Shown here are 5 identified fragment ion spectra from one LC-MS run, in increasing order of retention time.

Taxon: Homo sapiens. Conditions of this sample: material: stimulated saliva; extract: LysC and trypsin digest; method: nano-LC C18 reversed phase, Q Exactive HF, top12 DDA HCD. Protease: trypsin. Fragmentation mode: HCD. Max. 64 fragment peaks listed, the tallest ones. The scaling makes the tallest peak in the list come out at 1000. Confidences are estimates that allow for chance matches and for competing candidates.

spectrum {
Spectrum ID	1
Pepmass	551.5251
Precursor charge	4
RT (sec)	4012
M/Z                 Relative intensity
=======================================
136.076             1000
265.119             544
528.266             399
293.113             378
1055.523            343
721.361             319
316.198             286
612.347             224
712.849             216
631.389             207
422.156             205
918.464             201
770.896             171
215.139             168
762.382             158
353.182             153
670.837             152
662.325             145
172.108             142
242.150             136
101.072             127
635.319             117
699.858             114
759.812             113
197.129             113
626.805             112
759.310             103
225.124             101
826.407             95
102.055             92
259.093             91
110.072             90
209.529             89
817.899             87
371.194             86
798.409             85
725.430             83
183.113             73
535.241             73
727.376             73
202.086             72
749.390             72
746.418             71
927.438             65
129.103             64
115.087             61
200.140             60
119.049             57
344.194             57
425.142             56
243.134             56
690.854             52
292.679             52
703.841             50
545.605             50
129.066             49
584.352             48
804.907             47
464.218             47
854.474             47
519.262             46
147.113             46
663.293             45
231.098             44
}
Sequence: YEELQVTAGR[Deamidated]HGDDLRNTK
Assignment confidence: almost certain
Could also be: none found
Mods: citrullination on R10
Measured neutral mass: 2202.071 Da
Assigned peaks:
* 147.113 = y_1+ +K
* 631.389 = y_5+
* 316.198 = y_5++
* 746.418 = y_6+ +D
* 918.464 = y_8+ +GD
* 1055.523 = y_9+ +H
* 528.266 = y_9++
* 635.319 = y_11++ +GR[Deamidated]
* 670.837 = y_12++ +A
* 721.361 = y_13++ +T
* 770.896 = y_14++ +V
* 293.113 = b_2+ +YE
* 422.156 = b_3+ +E
* 535.241 = b_4+ +L
* 663.293 = b_5+ +Q
* 129.103 = y_1-H2O+
* 344.194 = y_3-H2O+
* 519.262 = y_9-H2O++
* 626.805 = y_11-NH3++
* 662.325 = y_12-NH3++
* 712.849 = y_13-NH3++
* 826.407 = y_15-NH3++
* 265.119 = a_2+
* 129.066 = int(AG)
* 215.139 = int(EL-CO)
* 225.124 = int(EL-H2O)
* 231.098 = int(EE-CO)
* 242.150 = int(LQ)
* 243.134 = int(EL)
* 259.093 = int(EE)
* 353.182 = int(ELQ-H2O)
* 371.194 = int(ELQ)
* 425.142 = int(HGDD)
* 101.072 = immonium Q
* 102.055 = immonium E
* 110.072 = immonium H
* 136.076 = immonium Y

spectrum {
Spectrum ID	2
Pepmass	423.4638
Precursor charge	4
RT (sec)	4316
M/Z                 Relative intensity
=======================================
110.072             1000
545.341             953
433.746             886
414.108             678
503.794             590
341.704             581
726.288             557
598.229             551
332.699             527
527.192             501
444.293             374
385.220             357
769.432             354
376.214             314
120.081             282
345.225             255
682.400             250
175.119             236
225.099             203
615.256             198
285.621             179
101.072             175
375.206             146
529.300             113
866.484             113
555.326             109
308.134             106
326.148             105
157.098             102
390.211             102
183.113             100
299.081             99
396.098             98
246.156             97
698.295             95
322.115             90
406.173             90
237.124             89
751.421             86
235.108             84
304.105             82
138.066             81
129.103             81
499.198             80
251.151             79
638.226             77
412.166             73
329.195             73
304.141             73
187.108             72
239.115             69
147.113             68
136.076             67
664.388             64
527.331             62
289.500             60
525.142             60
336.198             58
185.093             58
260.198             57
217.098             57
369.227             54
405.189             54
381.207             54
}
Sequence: DC[Carbamidomethyl]HLAQ[Deamidated]VPSHTVVAR
Assignment confidence: almost certain
Could also be: none found
Mods: carbamidomethylation on C2 and deamidation on Q6
Protein's organism: Homo sapiens
Measured neutral mass: 1689.826 Da
Assigned peaks:
* 175.119 = y_1+ +R
* 246.156 = y_2+ +A
* 345.225 = y_3+ +V
* 444.293 = y_4+ +V
* 545.341 = y_5+ +T
* 682.400 = y_6+ +H
* 341.704 = y_6++
* 769.432 = y_7+ +S
* 385.220 = y_7++
* 866.484 = y_8+ +P
* 433.746 = y_8++
* 289.500 = y_8+++
* 726.288 = b_6+
* 527.331 = y_5-H2O+
* 664.388 = y_6-H2O+
* 332.699 = y_6-H2O++
* 751.421 = y_7-H2O+
* 376.214 = y_7-H2O++
* 698.295 = a_6+
* 157.098 = int(PS-CO)
* 185.093 = int(PS)
* 225.099 = int(SH)
* 239.115 = int(HT)
* 251.151 = int(HL)
* 308.134 = int(SHT-H2O)
* 326.148 = int(SHT)
* 110.072 = immonium H

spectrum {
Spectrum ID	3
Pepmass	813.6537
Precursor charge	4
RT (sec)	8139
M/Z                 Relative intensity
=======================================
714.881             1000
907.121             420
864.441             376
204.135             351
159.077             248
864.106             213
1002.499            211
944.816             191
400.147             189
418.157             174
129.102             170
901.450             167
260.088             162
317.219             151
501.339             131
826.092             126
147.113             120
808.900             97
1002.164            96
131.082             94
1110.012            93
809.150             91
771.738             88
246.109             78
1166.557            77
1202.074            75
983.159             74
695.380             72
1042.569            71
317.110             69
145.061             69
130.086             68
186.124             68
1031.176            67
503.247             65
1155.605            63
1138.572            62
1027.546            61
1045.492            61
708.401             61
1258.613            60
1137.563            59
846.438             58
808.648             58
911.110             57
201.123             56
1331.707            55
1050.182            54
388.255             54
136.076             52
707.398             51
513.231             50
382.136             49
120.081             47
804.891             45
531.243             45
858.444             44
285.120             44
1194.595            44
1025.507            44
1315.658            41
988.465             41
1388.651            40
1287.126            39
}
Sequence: TGSGDIENYNDATQVRDC[Carbamidomethyl]RLSGLLDLALGK
Assignment confidence: highly likely
Could also be: none found
Mods: carbamidomethylation on C18
Measured neutral mass: 3250.586 Da
Assigned peaks:
* 147.113 = y_1+ +K
* 204.135 = y_2+ +G
* 317.219 = y_3+ +L
* 388.255 = y_4+ +A
* 501.339 = y_5+ +L
* 708.401 = y_13++
* 159.077 = b_2+ +TG
* 246.109 = b_3+ +S
* 418.157 = b_5+ +GD
* 531.243 = b_6+ +I
* 129.102 = y_1-H2O+
* 130.086 = y_1-NH3+
* 186.124 = y_2-H2O+
* 285.120 = b_4-H2O+
* 400.147 = b_5-H2O+
* 513.231 = b_6-H2O+
* 131.082 = a_2+
* 503.247 = a_6+
* 809.150 = prec-H2O++++
* 260.088 = int(SGD)
* 317.110 = int(GSGD)
* 136.076 = immonium Y

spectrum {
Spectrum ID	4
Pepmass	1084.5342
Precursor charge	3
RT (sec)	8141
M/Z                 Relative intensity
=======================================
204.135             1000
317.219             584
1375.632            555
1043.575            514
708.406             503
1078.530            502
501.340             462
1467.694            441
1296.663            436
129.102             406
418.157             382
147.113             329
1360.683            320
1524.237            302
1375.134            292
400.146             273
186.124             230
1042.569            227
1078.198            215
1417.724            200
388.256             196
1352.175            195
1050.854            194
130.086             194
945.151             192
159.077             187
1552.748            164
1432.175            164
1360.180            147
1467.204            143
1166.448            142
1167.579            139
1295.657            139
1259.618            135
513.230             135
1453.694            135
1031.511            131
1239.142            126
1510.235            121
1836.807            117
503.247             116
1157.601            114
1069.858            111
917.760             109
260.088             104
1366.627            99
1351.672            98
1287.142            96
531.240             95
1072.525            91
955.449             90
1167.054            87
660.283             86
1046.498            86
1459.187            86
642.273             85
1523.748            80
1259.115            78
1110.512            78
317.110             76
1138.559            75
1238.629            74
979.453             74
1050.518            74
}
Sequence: TGSGDIENYNDATQVRDC[Carbamidomethyl]RLSGLLDLALGK
Assignment confidence: highly likely
Could also be: none found
Mods: carbamidomethylation on C18
Measured neutral mass: 3250.581 Da
Assigned peaks:
* 147.113 = y_1+ +K
* 204.135 = y_2+ +G
* 317.219 = y_3+ +L
* 388.256 = y_4+ +A
* 501.340 = y_5+ +L
* 708.406 = y_13++
* 1043.575 = y_19++
* 1296.663 = y_23++
* 1417.724 = y_25++ +IE
* 1050.854 = y_29+++
* 159.077 = b_2+ +TG
* 418.157 = b_5+ +SGD
* 531.240 = b_6+ +I
* 660.283 = b_7+ +E
* 1836.807 = b_17+
* 129.102 = y_1-H2O+
* 130.086 = y_1-NH3+
* 186.124 = y_2-H2O+
* 1352.175 = y_24-H2O++
* 400.146 = b_5-H2O+
* 513.230 = b_6-H2O+
* 642.273 = b_7-H2O+
* 1459.187 = b_27-H2O++
* 503.247 = a_6+
* 1078.530 = prec-H2O+++
* 260.088 = int(SGD)
* 317.110 = int(GSGD)

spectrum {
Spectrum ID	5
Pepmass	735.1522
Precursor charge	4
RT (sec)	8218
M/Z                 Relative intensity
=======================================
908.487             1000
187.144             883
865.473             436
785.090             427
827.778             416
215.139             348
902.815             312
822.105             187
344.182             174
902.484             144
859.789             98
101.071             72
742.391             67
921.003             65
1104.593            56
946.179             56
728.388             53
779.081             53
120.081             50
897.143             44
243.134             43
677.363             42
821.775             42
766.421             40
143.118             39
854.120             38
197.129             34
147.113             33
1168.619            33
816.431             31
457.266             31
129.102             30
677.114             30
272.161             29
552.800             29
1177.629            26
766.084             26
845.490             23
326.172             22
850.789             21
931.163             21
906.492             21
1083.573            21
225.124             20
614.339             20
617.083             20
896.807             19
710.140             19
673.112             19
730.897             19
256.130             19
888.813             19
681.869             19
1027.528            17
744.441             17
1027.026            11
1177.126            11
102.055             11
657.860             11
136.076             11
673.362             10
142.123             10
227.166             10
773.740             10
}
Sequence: TLELQGLINDLQRERENLRQEIEK
Assignment confidence: highly likely
Could also be: none found
Mods: none
Protein's organism: Homo sapiens
Measured neutral mass: 2936.580 Da
Assigned peaks:
* 147.113 = y_1+ +K
* 657.860 = y_10++
* 921.003 = y_14++
* 614.339 = y_14+++
* 728.388 = y_17+++ +IND
* 766.084 = y_18+++ +L
* 1177.126 = y_19++ +G
* 785.090 = y_19+++
* 827.778 = y_20+++ +Q
* 865.473 = y_21+++ +L
* 908.487 = y_22+++ +E
* 946.179 = y_23+++ +L
* 215.139 = b_2+ +TL
* 344.182 = b_3+ +E
* 457.266 = b_4+ +L
* 931.163 = b_23+++
* 129.102 = y_1-H2O+
* 1027.026 = y_16-NH3++
* 1083.573 = y_17-NH3++
* 1168.619 = y_19-NH3++
* 197.129 = b_2-H2O+
* 326.172 = b_3-H2O+
* 187.144 = a_2+
* 730.897 = prec-NH3++++
* 225.124 = int(LE-H2O)
* 243.134 = int(LE)
* 101.071 = immonium Q
* 102.055 = immonium E
* 766.421 = y_18+++ isotope
* 1027.528 = y_16-NH3++ isotope
* 1177.629 = y_19++ isotope